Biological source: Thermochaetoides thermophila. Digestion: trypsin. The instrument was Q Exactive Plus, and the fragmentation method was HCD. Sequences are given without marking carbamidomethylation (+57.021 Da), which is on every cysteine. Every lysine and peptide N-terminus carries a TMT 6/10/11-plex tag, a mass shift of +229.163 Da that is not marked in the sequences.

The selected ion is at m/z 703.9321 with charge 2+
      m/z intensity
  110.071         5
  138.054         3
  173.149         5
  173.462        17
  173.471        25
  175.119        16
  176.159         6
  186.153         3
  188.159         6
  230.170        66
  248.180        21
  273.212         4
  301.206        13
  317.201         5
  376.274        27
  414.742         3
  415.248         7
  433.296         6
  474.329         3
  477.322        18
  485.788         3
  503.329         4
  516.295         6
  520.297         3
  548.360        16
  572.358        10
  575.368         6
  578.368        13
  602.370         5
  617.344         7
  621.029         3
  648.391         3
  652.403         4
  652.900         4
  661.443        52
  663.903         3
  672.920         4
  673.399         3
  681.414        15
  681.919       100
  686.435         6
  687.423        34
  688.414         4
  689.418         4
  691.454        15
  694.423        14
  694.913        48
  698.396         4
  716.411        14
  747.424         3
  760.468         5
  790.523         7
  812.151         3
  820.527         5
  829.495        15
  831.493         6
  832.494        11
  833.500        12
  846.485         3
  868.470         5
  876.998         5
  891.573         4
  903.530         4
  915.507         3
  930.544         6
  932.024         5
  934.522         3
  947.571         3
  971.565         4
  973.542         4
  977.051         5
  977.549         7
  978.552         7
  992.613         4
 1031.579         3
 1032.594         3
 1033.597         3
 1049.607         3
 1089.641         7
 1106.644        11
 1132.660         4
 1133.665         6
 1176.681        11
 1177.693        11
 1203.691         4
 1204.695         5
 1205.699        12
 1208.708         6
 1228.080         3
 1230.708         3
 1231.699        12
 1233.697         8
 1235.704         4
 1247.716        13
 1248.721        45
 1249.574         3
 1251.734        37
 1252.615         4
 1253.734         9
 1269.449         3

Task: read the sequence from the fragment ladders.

Precursor neutral mass is 1405.850 Da (m/z 703.9321, charge state 2+).

y-ion ladder, read starting at the C-terminus, from H2O plus a proton (19.018):
y1 376.274: +357.256 = K(+229.16)
y2 477.322: +101.048 = T
y3 578.368: +101.046 = T
y4 691.454: +113.086 = L/I
y5 790.523: +99.069 = V
y6 891.573: +101.050 = T
y7 992.613: +101.040 = T
Intact peptide (MH+) less the final y ion: 414.24 = possibly A + N, or G + Q, after taking off the terminal +229.16

From the N-terminus, the b series, with one proton (1.007) as its origin:
b1 301.206: +300.199 = A with the terminal +229.16
b2 415.248: +114.042 = N
b3 516.295: +101.047 = T
b4 617.344: +101.049 = T
b5 716.411: +99.067 = V
b6 829.495: +113.084 = L/I
b7 930.544: +101.049 = T
b8 1031.579: +101.035 = T
What remains between the final b ion and the whole peptide (MH+, less water)? 357.27 = K(+229.16)

It matches ANTTVITTK, which is 1405.855 Da by calculation. The mass differences alone cannot distinguish L from I.

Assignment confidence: firm
Explained peaks: 376.274 y1; 477.322 y2; 578.368 y3; 691.454 y4; 790.523 y5; 891.573 y6; 992.613 y7; 301.206 b1; 415.248 b2; 516.295 b3; 617.344 b4; 716.411 b5; 829.495 b6; 930.544 b7; 1031.579 b8; 1089.641 y8-NH3; 698.396 b5-H2O; 273.212 a1; 688.414 a5; 230.170 cleaved tag